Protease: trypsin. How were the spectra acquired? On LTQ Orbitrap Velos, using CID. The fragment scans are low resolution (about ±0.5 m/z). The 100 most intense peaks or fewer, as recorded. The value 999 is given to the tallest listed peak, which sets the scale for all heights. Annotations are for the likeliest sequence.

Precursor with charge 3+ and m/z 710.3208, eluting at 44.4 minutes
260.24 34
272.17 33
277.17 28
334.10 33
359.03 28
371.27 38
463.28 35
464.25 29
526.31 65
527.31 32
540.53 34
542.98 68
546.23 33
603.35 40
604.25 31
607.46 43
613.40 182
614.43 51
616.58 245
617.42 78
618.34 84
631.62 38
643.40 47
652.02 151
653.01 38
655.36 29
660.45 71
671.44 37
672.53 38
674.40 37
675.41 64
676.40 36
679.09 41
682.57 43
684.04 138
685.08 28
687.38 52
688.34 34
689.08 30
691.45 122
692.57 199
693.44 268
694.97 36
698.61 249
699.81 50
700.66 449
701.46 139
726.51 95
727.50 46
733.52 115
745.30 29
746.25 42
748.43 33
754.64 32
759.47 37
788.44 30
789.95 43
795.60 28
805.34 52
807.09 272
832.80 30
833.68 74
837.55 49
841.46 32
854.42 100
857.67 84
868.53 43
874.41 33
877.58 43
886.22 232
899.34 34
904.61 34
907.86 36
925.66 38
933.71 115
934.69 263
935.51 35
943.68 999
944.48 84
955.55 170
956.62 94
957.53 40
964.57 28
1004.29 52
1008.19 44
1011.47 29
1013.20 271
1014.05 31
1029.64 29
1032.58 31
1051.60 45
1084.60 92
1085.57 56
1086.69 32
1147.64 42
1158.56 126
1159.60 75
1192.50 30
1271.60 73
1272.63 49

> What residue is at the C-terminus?
That is lysine (K).

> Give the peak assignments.
618.34 = y11++; 684.04 = y12++; 733.52 = y13++; 807.09 = y14++; 857.67 = y15++; 886.22 = y16++; 943.68 = y17++; 359.03 = b3

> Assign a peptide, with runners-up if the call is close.
NEDGTFVMGVNEDKYDPAK
Confidence in the match: 0.99

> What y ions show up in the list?
y11, y12, y13, y14, y15, y16 and y17.

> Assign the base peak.
Peak at m/z 943.68, assigned y17++: the last 17 residues (DGTFVMGVNEDKYDPAK), charge 2+.

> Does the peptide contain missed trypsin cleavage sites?
The sequence shows 1: after K14.

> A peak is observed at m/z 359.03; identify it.
m/z 359.03 is identified as b3, representing the first 3 residues (NED), charge 1+.